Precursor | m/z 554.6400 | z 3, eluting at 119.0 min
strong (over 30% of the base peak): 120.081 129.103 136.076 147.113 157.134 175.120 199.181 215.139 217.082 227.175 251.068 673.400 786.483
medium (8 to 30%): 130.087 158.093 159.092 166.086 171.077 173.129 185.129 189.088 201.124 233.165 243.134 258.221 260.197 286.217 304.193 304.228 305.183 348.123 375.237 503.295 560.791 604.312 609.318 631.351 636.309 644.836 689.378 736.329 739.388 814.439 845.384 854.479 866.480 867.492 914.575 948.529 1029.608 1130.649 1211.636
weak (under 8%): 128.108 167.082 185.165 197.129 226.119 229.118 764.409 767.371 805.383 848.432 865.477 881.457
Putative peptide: AISEMTDKLGLQSLR (fairly confident, 90%)
Mods: none
Elemental formula: C70H124N20O24S
Precursor mass error: +9.8 ppm
From protein: ADP-ribosylation factor 4 (ARF4, P18085)
Residues: 135-149
Measured neutral mass: 1660.898 Da
Order not fixed by the main ion series: A1-I2, S3-E4, G10-L11, S13-L14
Assignments: 157.134 = a_2, 158.093 = y_1-NH3, 175.120 = y_1, 185.129 = b_2, 348.123 = internal SEM, 375.237 = y_3, 503.295 = y_4, 631.351 = y_11²⁺, 673.400 = y_6, 739.388 = y_13²⁺, 786.483 = y_7, 914.575 = y_8, 1029.608 = y_9, 1130.649 = y_10

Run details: Sampled organism(s): Homo sapiens. Ions fragmented via HCD.